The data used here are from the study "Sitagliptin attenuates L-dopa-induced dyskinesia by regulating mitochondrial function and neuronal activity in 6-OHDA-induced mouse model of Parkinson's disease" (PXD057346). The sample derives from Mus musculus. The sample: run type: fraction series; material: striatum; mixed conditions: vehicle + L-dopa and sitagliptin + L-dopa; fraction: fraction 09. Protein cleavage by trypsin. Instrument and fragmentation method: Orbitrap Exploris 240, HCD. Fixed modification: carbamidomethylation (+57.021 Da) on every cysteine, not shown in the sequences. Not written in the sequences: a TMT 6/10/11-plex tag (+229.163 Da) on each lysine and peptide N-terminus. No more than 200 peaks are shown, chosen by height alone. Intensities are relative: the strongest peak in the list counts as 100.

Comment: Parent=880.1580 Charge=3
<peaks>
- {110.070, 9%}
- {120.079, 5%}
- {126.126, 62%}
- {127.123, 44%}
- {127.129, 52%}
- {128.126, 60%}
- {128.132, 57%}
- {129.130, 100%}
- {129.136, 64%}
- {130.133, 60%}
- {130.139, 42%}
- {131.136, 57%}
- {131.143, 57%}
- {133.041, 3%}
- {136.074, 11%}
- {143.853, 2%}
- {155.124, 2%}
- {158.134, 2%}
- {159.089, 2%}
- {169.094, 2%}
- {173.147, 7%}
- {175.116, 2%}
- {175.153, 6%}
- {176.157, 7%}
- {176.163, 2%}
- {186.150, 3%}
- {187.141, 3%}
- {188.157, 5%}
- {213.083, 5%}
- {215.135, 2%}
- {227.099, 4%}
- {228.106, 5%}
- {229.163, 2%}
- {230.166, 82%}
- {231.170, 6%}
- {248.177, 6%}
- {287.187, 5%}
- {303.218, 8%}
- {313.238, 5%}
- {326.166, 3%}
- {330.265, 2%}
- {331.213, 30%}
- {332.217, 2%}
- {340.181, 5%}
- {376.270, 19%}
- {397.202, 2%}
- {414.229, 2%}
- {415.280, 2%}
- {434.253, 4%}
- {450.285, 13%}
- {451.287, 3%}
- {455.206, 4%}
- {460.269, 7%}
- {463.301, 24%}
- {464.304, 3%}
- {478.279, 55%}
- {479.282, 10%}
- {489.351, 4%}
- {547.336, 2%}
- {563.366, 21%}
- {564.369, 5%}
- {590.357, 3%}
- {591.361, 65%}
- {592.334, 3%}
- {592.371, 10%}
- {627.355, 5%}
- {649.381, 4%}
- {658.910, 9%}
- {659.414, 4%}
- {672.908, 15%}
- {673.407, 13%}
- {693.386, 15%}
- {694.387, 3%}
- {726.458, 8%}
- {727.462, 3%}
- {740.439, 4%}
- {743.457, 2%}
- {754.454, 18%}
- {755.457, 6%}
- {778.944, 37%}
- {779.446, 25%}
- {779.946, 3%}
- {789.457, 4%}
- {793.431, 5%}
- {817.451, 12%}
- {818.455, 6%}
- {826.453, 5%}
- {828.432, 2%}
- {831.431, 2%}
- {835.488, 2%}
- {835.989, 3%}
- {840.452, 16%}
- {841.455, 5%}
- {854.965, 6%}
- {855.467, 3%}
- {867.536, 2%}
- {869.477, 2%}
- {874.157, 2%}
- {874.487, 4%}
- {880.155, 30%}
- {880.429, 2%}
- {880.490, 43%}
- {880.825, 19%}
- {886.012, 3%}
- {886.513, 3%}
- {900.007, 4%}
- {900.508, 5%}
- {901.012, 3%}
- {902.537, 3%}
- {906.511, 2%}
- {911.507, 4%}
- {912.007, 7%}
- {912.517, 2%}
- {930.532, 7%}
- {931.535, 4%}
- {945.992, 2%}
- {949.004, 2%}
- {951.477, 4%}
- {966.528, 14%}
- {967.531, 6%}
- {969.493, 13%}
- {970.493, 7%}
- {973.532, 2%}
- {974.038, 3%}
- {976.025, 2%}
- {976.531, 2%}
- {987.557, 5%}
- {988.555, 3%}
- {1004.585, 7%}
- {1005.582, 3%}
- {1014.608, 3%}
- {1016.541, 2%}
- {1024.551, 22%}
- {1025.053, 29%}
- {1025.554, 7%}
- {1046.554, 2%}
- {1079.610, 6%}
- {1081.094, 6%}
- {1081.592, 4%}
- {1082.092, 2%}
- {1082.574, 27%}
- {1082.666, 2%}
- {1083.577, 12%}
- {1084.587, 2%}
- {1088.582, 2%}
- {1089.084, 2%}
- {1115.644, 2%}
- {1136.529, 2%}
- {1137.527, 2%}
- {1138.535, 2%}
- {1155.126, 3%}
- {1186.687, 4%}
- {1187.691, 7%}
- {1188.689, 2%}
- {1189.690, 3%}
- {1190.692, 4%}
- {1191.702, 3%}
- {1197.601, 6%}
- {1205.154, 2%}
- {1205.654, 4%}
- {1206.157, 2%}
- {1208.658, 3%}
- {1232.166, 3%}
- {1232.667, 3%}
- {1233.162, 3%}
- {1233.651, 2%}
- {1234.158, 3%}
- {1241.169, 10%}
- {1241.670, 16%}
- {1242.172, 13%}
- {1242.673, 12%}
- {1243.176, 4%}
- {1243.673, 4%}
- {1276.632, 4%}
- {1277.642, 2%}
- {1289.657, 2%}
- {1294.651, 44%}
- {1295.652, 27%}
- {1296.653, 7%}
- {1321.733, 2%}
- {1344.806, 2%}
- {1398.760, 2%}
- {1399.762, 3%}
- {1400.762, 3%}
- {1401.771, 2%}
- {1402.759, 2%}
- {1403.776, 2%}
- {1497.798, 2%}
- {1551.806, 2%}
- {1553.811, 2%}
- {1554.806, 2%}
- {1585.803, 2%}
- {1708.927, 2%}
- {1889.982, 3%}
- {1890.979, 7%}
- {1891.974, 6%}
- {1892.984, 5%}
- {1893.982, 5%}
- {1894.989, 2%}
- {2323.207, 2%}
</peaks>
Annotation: 129.13 -> reporter ion | 230.17 -> intact tag | 591.36 -> b3 | 129.14 -> reporter ion | 126.13 -> reporter ion | 128.13 -> reporter ion | 130.13 -> reporter ion | 128.13 -> reporter ion | 131.14 -> reporter ion | 131.14 -> reporter ion | 478.28 -> b2 | 127.13 -> reporter ion | 1294.65 -> y9 | 127.12 -> reporter ion | 880.49 -> prec+++ isotope | 130.14 -> reporter ion | 778.94 -> b10++ | 331.21 -> b1 | 880.16 -> prec+++ | 1025.05 -> y14++ isotope | 1082.57 -> y7 | 1295.65 -> y9 isotope | 779.45 -> b10++ isotope | 463.30 -> y2 | 1024.55 -> y14++ | 563.37 -> a3 | 376.27 -> y1 | 880.83 -> prec+++ 2nd isotope | 754.45 -> int(PELGK) | 840.45 -> y5 | 672.91 -> b8++ | 693.39 -> y4 | 450.29 -> a2 | 673.41 -> b8++ isotope | 969.49 -> y6 | 817.45 -> b5 | 1083.58 -> y7 isotope | 479.28 -> b2 isotope | 303.22 -> a1 | 1025.55 -> y14++ 2nd isotope | 912.01 -> y12++ isotope | 460.27 -> b2-H2O | 930.53 -> b6 | 970.49 -> y6 isotope | 1296.65 -> y9 2nd isotope | 231.17 -> intact tag isotope | 1081.09 -> y15++ | 854.97 -> y11++ | 1197.60 -> y8 | 755.46 -> int(PELGK) isotope | 818.46 -> b5 isotope | 340.18 -> int(LPE) | 841.46 -> y5 isotope | 987.56 -> b7 | 213.08 -> int(PD) | 564.37 -> a3 isotope | 120.08 -> imm(F) | 826.45 -> y10++ | 900.51 -> b12++ isotope | 627.36 -> int(GKPD) | 931.54 -> b6 isotope | 911.51 -> y12++ | 874.49 -> prec-NH3+++ | 1081.59 -> y15++ isotope | 227.10 -> int(PE) | 789.46 -> a5 | 951.48 -> y6-H2O | 455.21 -> int(PDIE) | 900.01 -> b12++ | 1276.63 -> y9-H2O | 988.56 -> b7 isotope | 694.39 -> y4 isotope | 855.47 -> y11++ isotope | 464.30 -> y2 isotope | 835.99 -> b11++ isotope | 974.04 -> b13++ isotope | 901.01 -> b12++ 2nd isotope | 326.17 -> int(PDI) | 451.29 -> a2 isotope | 779.95 -> b10++ 2nd isotope | 902.54 -> a6 | 1708.93 -> y11 | 1089.08 -> b15++ isotope | 1082.09 -> y15++ 2nd isotope | 973.53 -> b13++ | 1277.64 -> y9-H2O isotope | 976.53 -> y13++ isotope | 976.03 -> y13++ | 874.16 -> prec-H2O+++ | 1344.81 -> b8 | 835.49 -> b11++ | 1084.59 -> y7 2nd isotope | 415.28 -> int(GK) | 397.20 -> int(PELG) | 332.22 -> b1 isotope | 1088.58 -> b15++
Candidate: TFLPELGKPDIEFTESK [99%]
PTMs: only the fixed ones
Molecular formula: C114[13C]12H199N22[15N]3O35
Intensity explained: 80%
Cleavages seen: 15 of 16
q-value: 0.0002
Protein: Nuclear receptor corepressor 2 (Ncor2, Q9WU42)
Taxon: Mus musculus
Measured neutral mass: 2637.452 Da
Order not shown by the fragments: T14-E15